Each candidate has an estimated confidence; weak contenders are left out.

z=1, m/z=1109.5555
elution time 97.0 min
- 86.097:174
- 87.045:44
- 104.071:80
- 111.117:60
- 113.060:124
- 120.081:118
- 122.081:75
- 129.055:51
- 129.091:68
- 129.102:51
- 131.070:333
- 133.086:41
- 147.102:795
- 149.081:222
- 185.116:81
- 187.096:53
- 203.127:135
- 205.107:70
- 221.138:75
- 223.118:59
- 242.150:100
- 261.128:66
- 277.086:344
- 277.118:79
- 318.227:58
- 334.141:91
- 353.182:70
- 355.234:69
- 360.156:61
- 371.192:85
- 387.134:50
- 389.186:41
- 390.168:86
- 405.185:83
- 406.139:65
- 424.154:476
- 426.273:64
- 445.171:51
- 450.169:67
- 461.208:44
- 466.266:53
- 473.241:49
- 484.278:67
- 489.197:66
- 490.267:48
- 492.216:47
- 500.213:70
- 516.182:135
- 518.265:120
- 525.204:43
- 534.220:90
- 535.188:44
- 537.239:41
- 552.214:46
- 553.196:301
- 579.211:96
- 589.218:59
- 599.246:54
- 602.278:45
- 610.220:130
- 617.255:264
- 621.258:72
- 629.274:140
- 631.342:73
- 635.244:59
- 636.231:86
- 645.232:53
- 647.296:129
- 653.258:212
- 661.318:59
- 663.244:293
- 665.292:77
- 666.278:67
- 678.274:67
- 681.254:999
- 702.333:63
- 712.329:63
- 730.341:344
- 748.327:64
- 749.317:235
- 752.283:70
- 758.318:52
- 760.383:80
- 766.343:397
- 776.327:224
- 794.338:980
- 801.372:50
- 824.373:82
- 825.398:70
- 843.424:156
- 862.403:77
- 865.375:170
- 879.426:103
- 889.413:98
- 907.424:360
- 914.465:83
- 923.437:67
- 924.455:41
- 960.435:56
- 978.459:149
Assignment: M(ox)EFEGAIIAL
Confidence: 99%
PTMs: oxidation on M1 | Formula: C50H80N10O16S | Theoretical neutral mass: 1108.5474 Da | Mass error: +0.7 ppm | Backbone bonds with an ion: 8 of 9 | Precursor neutral mass: 1108.548 Da | Order taken from the database: M1-E2
Annotated peaks:
- 277.086: b2
- 424.154: b3
- 553.196: b4
- 610.220: b5
- 681.254: b6
- 794.338: b7
- 907.424: b8
- 978.459: b9
- 360.156: b3-CH4SO
- 489.197: b4-CH4SO
- 617.255: b6-CH4SO
- 663.244: b6-H2O
- 730.341: b7-CH4SO
- 776.327: b7-H2O
- 843.424: b8-CH4SO
- 889.413: b8-H2O
- 914.465: b9-CH4SO
- 525.204: a4
- 653.258: a6
- 766.343: a7
- 879.426: a8
- 242.150: internal-GAI
- 334.141: internal-FEG
- 355.234: internal-GAII
- 371.192: internal-EGAI
- 86.097: L/I immonium
- 120.081: F immonium

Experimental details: Biological source: Homo sapiens. The sample: strain: HMy2.C1R transfected with HLA-B*40:02; material: B lymphoblastoid cells; extract: HLA class I-bound peptides (W6/32 immunoaffinity, acid elution). Protease treatment was omitted before the peptides were measured. Mass spectrometer: Q Exactive. Fragmentation method: HCD.